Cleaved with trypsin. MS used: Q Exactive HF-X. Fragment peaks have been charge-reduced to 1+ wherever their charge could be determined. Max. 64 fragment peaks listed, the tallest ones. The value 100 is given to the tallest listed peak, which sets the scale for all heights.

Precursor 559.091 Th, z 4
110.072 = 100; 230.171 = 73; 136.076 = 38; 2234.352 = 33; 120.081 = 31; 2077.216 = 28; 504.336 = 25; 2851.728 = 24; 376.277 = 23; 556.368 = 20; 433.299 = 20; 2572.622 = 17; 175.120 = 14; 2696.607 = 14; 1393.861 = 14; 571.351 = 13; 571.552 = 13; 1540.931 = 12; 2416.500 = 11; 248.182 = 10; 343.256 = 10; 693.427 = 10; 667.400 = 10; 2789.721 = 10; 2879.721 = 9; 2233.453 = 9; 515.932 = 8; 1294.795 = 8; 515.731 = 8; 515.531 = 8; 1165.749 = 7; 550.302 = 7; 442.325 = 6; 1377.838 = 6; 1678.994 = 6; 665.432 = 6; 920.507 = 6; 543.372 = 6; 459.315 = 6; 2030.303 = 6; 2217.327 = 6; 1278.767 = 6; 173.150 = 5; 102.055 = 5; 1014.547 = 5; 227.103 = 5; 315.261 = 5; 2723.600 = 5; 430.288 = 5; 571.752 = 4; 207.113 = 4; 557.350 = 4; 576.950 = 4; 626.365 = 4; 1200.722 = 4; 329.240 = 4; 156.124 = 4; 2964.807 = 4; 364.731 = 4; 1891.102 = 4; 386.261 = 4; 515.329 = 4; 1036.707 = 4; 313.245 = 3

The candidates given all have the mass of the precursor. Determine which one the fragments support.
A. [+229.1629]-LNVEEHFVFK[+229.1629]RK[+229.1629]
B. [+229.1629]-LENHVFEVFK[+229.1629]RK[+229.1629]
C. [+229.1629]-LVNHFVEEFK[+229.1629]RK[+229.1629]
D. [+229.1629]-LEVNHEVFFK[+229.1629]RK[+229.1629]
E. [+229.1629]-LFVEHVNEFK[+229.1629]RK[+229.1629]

Option C: [+229.1629]-LVNHFVEEFK[+229.1629]RK[+229.1629].

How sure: almost certain
Matched peaks: [(102.06, "imm. E"), (110.07, "imm. H"), (120.08, "imm. F"), (230.17, "intact tag"), (315.26, "a1"), (343.26, "b1"), (376.28, "y1"), (442.33, "b2"), (556.37, "b3"), (665.43, "a4"), (693.43, "b4"), (1036.71, "y4"), (1165.75, "y5"), (1294.80, "y6"), (1393.86, "y7"), (1540.93, "y8"), (1891.10, "y11")]